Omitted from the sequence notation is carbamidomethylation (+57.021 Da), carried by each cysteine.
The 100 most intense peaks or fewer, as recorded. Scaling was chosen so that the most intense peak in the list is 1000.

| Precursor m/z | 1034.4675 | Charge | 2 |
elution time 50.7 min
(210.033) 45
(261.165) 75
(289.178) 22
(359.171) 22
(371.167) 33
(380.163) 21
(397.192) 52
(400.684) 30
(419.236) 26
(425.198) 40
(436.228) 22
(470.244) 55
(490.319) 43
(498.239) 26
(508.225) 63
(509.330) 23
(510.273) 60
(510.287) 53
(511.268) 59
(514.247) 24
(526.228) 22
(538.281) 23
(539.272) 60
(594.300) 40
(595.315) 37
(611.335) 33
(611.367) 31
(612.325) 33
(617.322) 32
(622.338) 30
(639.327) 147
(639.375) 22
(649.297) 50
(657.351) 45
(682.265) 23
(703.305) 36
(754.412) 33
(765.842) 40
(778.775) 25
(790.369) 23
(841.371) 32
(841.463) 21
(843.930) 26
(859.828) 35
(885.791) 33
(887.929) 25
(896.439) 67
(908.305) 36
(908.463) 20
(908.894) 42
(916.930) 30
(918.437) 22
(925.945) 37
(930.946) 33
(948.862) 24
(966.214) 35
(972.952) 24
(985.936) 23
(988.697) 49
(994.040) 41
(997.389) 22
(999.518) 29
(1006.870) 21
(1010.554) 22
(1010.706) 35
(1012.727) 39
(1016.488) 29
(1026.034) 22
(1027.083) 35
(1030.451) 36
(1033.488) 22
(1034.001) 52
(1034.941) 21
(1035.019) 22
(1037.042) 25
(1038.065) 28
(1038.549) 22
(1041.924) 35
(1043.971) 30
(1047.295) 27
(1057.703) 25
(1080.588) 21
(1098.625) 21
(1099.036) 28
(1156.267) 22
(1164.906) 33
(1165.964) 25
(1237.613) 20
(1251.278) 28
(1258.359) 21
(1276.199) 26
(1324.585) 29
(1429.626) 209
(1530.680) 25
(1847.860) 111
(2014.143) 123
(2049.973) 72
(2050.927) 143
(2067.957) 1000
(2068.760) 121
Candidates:
1) GYGFITPDDGGEELFVHQS: toss-up
Neutral mass: 2066.920 Da
Annotated peaks:
371.167	y3
470.244	y4
514.247	y9-H2O++
639.327	b6
765.842	y14++
972.952	b18-H2O++
1429.626	y13
1530.680	y14
1847.860	y17

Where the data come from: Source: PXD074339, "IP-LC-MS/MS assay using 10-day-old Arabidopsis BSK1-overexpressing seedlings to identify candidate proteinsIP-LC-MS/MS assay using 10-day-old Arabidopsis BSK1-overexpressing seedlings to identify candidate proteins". organism=Arabidopsis thaliana. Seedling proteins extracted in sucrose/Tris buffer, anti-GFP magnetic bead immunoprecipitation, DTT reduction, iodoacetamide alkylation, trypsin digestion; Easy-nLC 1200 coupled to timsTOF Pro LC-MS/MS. Digested with trypsin. Run on timsTOF Pro, fragmented with CID.